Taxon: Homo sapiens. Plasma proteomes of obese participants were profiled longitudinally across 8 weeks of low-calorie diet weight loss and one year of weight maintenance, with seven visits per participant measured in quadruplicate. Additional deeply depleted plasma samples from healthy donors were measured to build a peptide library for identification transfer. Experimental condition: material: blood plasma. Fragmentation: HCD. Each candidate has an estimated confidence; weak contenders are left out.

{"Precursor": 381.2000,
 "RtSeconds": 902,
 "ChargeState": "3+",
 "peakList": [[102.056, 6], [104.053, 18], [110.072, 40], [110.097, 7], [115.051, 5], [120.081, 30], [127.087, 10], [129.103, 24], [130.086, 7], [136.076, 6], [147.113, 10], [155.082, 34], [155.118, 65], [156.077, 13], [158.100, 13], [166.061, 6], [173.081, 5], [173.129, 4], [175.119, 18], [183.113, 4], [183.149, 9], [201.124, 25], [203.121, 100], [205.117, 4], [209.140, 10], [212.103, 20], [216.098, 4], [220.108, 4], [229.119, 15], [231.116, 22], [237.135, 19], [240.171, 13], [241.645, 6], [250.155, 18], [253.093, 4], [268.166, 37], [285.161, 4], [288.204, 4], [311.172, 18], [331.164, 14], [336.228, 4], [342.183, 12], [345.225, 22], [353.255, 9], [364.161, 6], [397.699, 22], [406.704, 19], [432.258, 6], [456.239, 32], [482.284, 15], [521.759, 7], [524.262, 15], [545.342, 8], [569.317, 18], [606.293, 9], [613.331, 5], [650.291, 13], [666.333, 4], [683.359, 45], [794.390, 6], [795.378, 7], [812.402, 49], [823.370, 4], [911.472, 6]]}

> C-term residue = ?
It is arginine (R).

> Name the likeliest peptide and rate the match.
VMVENSHGLR
Probability: 99%
Other candidates: none in contention

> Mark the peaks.
175.119 is y1+, 288.204 is y2+, 345.225 is y3+, 482.284 is y4+, 241.645 is y4++, 569.317 is y5+, 285.161 is y5++, 683.359 is y6+, 342.183 is y6++, 812.402 is y7+, 406.704 is y7++, 911.472 is y8+, 456.239 is y8++, 521.759 is y9++, 231.116 is b2+, 666.333 is y6-NH3+, 794.390 is y7-H2O+, 795.378 is y7-NH3+, 397.699 is y7-H2O++, 203.121 is a2+, 201.124 is VE-CO internal, 229.119 is VE internal, 102.056 is E immonium, 104.053 is M immonium, 110.072 is H immonium

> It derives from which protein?
Complement C4-A (C4A, P0C0L4), residues 176 to 185; it is shared, with other genes numbering 1.

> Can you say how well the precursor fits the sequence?
The error is +6.3 ppm relative to the theoretical m/z of 381.1976.

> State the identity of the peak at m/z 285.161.
Ion y5++ is the peak at m/z 285.161: the last 5 residues (SHGLR), charge 2+.